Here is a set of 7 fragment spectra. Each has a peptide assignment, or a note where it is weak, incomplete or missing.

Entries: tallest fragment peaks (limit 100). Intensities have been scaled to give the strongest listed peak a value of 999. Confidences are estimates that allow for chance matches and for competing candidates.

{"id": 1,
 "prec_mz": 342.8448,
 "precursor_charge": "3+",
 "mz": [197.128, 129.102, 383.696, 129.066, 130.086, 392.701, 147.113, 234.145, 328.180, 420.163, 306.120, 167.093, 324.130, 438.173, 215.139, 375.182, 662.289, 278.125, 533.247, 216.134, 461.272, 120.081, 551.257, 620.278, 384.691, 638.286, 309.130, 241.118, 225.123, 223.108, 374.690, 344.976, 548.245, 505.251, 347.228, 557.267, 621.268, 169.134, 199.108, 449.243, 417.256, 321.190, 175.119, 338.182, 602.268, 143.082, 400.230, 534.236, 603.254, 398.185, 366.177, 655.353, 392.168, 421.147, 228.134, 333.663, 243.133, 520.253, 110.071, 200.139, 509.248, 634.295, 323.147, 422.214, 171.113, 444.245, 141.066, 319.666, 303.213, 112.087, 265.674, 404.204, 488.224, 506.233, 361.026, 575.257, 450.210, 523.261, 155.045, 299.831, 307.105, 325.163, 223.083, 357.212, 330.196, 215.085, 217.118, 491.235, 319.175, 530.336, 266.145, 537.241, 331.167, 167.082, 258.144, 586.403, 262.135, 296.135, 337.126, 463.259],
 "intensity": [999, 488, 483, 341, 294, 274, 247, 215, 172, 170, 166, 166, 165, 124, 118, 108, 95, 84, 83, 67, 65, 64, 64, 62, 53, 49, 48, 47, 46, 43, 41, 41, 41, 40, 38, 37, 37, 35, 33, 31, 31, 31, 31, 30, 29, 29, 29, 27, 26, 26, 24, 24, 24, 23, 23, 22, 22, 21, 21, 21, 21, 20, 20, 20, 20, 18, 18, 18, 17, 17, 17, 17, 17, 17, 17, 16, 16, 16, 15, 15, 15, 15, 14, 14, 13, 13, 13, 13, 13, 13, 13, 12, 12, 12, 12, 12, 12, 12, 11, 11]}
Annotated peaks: 147.113 = y1 +K, 234.145 = y2 +S, 347.228 = y3 +L, 461.272 = y4 +N, 655.353 = y5 +H(cam), 328.180 = y5 2+, 392.701 = y6 2+ +E, 262.135 = y6 3+, 449.243 = y7 2+ +I, 299.831 = y7 3+, 243.133 = b2 +EI, 129.102 = y1-H2O, 130.086 = y1-NH3, 216.134 = y2-H2O, 217.118 = y2-NH3, 444.245 = y4-NH3, 319.175 = y5-H2O 2+, 319.666 = y5-NH3 2+, 383.696 = y6-H2O 2+, 225.123 = b2-H2O, 548.245 = b4-H2O, 662.289 = b5-H2O, 215.139 = a2, 420.163 = int EH(cam)N-H2O, 422.214 = int H(cam)NL, 438.173 = int EH(cam)N, 509.248 = int H(cam)NLS, 551.257 = int IEH(cam)N, 110.071 = immonium H
ID: EIEH(cam)NLSK (highly likely)
Precursor mass error: -1.6 ppm
Explained intensity: 47%
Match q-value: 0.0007
Species: Homo sapiens
Neutral mass: 1025.513 Da

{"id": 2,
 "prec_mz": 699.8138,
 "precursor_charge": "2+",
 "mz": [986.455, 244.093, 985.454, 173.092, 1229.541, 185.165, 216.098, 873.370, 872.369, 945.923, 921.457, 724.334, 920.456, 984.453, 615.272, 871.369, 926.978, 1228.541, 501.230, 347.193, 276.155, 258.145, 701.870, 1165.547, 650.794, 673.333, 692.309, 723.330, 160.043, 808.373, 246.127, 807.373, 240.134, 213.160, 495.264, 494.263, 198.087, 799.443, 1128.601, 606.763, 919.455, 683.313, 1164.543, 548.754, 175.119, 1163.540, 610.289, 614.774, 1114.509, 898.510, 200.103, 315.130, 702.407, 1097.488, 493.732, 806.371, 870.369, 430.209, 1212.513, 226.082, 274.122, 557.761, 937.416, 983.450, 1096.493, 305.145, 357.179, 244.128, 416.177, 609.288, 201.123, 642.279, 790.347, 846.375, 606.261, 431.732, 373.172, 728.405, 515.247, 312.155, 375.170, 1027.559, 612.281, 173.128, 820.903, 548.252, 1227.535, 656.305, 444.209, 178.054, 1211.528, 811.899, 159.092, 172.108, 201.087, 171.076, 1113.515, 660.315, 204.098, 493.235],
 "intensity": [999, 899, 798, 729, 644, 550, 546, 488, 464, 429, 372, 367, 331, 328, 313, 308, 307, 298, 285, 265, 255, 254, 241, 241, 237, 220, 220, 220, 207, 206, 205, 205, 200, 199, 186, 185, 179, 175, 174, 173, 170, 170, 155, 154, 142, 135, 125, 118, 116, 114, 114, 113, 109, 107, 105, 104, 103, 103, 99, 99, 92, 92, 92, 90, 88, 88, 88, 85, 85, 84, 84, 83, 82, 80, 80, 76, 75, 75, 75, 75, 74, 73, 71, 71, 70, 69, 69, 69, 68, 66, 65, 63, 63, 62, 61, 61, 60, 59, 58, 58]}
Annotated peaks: 276.155 = y2 +EK, 347.193 = y3 +A, 494.263 = y4 +F, 609.288 = y5 +D, 723.330 = y6 +N, 870.369 = y7 +M(ox), 983.450 = y8 +L, 173.092 = b2 +TA, 416.177 = b4 +N(deam)Q, 790.347 = b7 +LM(ox)N, 258.145 = y2-H2O, 806.371 = y7-CH4SO, 919.455 = y8-CH4SO
ID: TAN(deam)QLM(ox)NDFAEK (more likely than not); or TANQ(deam)LM(ox)NDFAEK (less likely)
The doubt is over which residue is modified.
Species: Homo sapiens
Neutral mass: 1397.613 Da

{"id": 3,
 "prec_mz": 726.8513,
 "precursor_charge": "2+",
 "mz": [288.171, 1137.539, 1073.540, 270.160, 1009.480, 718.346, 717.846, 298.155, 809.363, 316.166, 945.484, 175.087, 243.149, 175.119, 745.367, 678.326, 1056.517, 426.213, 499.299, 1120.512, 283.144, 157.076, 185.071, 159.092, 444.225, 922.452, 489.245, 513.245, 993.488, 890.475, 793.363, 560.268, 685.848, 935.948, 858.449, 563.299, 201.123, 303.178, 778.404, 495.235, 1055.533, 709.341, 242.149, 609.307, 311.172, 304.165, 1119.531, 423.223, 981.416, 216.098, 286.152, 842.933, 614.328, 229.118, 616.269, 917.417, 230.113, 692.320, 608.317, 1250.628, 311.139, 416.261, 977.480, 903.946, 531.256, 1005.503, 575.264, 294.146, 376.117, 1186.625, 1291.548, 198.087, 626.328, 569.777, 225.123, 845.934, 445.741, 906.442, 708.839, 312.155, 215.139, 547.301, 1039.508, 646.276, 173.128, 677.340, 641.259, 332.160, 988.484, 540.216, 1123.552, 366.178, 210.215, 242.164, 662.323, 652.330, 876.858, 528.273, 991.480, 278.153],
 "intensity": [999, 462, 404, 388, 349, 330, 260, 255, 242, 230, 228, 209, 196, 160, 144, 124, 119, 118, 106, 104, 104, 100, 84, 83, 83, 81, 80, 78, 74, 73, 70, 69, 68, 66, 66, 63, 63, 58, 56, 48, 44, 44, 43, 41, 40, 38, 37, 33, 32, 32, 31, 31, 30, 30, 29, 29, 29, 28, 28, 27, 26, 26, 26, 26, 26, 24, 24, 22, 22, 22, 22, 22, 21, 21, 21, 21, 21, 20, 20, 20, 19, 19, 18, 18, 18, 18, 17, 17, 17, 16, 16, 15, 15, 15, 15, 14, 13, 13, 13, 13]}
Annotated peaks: 175.119 = y1 +R, 303.178 = y2 +Q, 416.261 = y3 +L, 563.299 = y4 +M(ox), 678.326 = y5 +D, 809.363 = y6 +M, 922.452 = y7 +I, 1009.480 = y8 +S, 1137.539 = y9 +Q, 1250.628 = y10 +I, 316.166 = b2 +W(ox)I, 444.225 = b3 +Q, 531.256 = b4 +S, 286.152 = y2-NH3, 499.299 = y4-CH4SO, 614.328 = y5-CH4SO, 745.367 = y6-CH4SO, 858.449 = y7-CH4SO, 945.484 = y8-CH4SO, 1073.540 = y9-CH4SO, 1119.531 = y9-H2O, 1120.512 = y9-NH3, 560.268 = y9-H2O 2+, 1186.625 = y10-CH4SO, 298.155 = b2-H2O, 426.213 = b3-H2O, 513.245 = b4-H2O, 626.328 = b5-H2O, 175.087 = a1, 288.171 = a2, 717.846 = parent-H2O 2+, 718.346 = parent-NH3 2+, 173.128 = int SI-CO, 198.087 = int QS-H2O, 201.123 = int SI, 216.098 = int QS, 242.149 = int IQ, 159.092 = immonium W
ID: W(ox)IQSIMDM(ox)LQR (highly likely)
Precursor mass error: -1.4 ppm
Explained intensity: 68%
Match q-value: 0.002
Species: Homo sapiens
Neutral mass: 1451.688 Da

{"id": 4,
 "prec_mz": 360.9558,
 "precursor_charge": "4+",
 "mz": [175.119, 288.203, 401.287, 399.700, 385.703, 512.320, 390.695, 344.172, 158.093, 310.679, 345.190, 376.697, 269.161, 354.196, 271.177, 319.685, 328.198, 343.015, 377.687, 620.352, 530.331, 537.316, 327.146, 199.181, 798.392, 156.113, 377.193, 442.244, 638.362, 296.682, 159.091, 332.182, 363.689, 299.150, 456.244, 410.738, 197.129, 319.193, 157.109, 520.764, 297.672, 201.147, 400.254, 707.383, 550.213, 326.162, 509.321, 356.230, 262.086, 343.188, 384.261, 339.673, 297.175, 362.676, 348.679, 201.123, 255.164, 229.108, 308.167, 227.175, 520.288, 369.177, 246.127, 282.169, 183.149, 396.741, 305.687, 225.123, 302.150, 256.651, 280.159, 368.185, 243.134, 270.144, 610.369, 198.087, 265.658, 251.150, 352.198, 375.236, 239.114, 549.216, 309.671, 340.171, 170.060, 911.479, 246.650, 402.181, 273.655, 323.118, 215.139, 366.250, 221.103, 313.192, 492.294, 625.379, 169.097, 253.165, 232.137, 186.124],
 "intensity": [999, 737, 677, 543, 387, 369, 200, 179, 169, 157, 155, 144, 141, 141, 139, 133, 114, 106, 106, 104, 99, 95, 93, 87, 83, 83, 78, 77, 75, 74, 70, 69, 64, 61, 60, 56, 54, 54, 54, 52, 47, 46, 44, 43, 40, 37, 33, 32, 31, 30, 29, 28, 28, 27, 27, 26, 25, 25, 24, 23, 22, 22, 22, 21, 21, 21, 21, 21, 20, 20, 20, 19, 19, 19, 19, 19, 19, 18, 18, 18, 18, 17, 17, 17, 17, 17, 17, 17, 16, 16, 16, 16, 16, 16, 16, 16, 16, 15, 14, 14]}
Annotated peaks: 175.119 = y1 +R, 288.203 = y2 +L, 401.287 = y3 +L, 201.147 = y3 2+, 530.331 = y4 +E, 186.124 = b1 +(cam)-K, 400.254 = b3 +TL, 537.316 = b4 +H, 269.161 = b4 2+, 638.362 = b5 +T, 319.685 = b5 2+, 798.392 = b6 +C(cam), 399.700 = b6 2+, 911.479 = b7 +L, 456.244 = b7 2+, 520.764 = b8 2+ +E, 157.109 = y1-H2O, 158.093 = y1-NH3, 271.177 = y2-NH3, 384.261 = y3-NH3, 512.320 = y4-H2O, 270.144 = b2-NH3, 520.288 = b4-NH3, 620.352 = b5-H2O, 310.679 = b5-H2O 2+, 390.695 = b6-H2O 2+, 509.321 = a4, 610.369 = a5, 197.129 = int TL-H2O, 199.181 = int LL-CO, 215.139 = int TL, 221.103 = int HT-H2O, 225.123 = int LE-H2O, 227.175 = int LL, 239.114 = int HT, 243.134 = int LE, 251.150 = int LH, 262.086 = int TC(cam), 352.198 = int TLH
ID: (cam)-KTLHTC(cam)LELLR (about even); or K(cam)TLHTC(cam)LELLR (less likely)
The doubt is over which residue is modified.
Species: Homo sapiens
Neutral mass: 1439.794 Da

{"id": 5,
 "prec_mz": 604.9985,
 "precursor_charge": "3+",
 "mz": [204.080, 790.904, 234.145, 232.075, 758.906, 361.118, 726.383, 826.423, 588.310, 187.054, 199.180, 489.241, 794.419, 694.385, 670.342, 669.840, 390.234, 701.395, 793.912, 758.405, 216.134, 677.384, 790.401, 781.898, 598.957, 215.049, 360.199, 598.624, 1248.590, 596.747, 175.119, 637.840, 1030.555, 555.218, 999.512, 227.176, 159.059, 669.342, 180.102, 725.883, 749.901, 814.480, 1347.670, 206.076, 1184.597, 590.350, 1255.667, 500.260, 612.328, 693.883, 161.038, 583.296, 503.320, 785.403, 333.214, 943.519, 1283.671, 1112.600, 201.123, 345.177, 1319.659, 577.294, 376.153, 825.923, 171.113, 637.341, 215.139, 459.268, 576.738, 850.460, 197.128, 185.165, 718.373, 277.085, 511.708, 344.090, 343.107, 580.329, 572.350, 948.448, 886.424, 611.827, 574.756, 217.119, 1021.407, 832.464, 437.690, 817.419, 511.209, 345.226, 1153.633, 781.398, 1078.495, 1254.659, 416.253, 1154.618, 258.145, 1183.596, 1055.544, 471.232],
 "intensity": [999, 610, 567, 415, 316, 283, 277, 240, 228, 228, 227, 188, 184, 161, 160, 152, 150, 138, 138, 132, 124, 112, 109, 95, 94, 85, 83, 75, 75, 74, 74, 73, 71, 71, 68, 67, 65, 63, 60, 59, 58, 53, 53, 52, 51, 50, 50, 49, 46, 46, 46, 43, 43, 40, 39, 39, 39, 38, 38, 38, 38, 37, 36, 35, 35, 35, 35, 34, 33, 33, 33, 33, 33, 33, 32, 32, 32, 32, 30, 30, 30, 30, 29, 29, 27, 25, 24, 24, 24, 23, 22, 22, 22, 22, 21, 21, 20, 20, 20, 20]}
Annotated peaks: 175.119 = y1 +R, 360.199 = y3 +QG, 489.241 = y4 +E, 588.310 = y5 +V, 701.395 = y6 +L, 814.480 = y7 +L, 943.519 = y8 +E, 1030.555 = y9 +S, 793.912 = y13 2+, 850.460 = y14 2+ +L, 227.176 = b2 +LL, 999.512 = b8, 500.260 = b8 2+, 1112.600 = b9 +L, 471.232 = y4-H2O, 785.403 = y13-NH3 2+, 199.180 = a2, 794.419 = y13 2+ iso1
ID: LLNQEK(cam)SELLVEQGR (about even); or LLNQE(cam)KSELLVEQGR (less likely)
The doubt is over which residue is modified.
Neutral mass: 1811.974 Da

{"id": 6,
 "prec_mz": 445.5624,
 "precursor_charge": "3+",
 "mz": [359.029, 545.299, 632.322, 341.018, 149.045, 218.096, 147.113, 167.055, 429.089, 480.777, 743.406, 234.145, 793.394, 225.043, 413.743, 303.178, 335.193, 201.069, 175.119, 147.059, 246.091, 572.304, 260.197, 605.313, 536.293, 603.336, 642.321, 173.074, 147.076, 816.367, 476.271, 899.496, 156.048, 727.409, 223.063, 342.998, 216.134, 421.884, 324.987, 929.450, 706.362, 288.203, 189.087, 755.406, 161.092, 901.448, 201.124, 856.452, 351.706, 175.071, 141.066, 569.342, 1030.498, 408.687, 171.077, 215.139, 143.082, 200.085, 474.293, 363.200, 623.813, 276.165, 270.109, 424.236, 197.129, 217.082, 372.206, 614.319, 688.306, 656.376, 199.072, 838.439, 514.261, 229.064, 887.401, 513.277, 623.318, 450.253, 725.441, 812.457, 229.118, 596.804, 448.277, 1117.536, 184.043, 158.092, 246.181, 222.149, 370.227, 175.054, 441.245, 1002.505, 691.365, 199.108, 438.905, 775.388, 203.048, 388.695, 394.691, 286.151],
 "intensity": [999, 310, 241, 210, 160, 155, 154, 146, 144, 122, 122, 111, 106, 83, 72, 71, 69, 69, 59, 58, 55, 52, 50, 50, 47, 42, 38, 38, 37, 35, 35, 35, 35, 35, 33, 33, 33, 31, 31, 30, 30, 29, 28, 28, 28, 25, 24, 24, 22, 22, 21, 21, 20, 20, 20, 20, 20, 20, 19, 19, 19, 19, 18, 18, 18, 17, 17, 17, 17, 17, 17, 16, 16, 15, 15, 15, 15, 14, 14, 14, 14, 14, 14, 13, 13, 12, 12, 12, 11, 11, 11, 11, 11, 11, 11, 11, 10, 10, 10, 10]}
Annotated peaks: 147.113 = y1 +K, 234.145 = y2 +S, 335.193 = y3 +T, 448.277 = y4 +I, 691.365 = y6 +DQ, 424.236 = y7 2+ +R, 480.777 = y8 2+ +I, 545.299 = y9 2+ +E, 632.322 = y10 2+ +C(pam), 421.884 = y10 3+, 246.091 = b2 +AC(pam), 887.401 = b7, 216.134 = y2-H2O, 536.293 = y9-H2O 2+, 623.318 = y10-H2O 2+, 623.813 = y10-NH3 2+, 218.096 = a2, 513.277 = int IRDQ, 514.261 = int EIRD
ID: AC(pam)EIRDQITSK (more likely than not)
Neutral mass: 1333.665 Da

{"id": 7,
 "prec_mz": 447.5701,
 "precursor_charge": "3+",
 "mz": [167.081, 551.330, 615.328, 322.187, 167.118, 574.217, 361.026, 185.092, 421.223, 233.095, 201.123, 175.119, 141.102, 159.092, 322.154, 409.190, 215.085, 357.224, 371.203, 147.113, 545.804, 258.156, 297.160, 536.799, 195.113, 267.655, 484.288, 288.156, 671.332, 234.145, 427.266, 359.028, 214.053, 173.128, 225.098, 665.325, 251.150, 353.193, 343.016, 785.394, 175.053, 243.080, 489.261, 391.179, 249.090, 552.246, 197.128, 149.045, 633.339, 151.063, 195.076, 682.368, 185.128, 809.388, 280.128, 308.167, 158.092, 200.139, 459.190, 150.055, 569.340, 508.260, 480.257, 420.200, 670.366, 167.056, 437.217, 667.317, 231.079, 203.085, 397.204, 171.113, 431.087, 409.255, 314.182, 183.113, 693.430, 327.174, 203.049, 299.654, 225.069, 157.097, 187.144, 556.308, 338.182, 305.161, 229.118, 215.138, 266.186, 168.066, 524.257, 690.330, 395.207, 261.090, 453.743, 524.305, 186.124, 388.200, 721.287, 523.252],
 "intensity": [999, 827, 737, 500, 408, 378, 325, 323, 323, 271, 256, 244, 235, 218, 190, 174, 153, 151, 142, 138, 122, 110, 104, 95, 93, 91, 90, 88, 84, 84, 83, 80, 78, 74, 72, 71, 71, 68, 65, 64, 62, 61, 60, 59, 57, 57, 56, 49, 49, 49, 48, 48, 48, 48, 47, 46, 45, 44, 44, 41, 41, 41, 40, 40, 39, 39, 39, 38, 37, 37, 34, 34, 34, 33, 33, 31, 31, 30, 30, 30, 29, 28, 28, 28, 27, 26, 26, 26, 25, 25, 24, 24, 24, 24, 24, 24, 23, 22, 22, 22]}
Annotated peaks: 147.113 = y1 +K, 234.145 = y2 +S, 371.203 = y3 +H, 484.288 = y4 +L, 670.366 = y5 +W, 785.394 = y6 +D, 314.182 = b2 +K(cam)Q, 427.266 = b3 +L, 556.308 = b4 +E, 671.332 = b5 +D, 353.193 = y3-H2O, 327.174 = y5-NH3 2+, 409.255 = b3-H2O, 159.092 = immonium W
ID: K(cam)QLEDWLHSK (about even)
Neutral mass: 1339.688 Da

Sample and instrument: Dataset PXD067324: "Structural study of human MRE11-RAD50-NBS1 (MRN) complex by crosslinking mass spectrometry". The sample was obtained from Homo sapiens. Crosslinking mass spectrometry of purified recombinant human MRE11-RAD50-NBS1 (MRN) complex bound to DNA in the presence of ATM, to support cryo-EM structural models of DNA end sensing. One crosslinked gel sample was injected twice with two stepped collision energy settings. Proteins were proteolysed with trypsin. Data acquired on Orbitrap Exploris 480. Charge deconvolution was applied to those fragments whose charge was readable.